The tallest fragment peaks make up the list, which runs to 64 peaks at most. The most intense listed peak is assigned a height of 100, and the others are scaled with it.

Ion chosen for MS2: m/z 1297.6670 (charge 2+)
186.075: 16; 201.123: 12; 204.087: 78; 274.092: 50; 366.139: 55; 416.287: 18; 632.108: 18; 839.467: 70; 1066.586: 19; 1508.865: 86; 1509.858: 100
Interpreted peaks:
416.287 → y4
839.467 → y7
1066.586 → y9
1508.865 → y13
201.123 → b2
1509.858 → y13 isotope
Sequences that fit: {"VTVEDQNDNAPVFVNLPYYAVVK": 0.60}

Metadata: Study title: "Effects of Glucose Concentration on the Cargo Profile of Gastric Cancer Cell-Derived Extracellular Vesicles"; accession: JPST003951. Sample: Mus musculus. The sample: strain: GAN-KP gastric cancer cells; material: extracellular vesicles from conditioned medium. The digest was prepared with trypsin. Instrument: Q Exactive.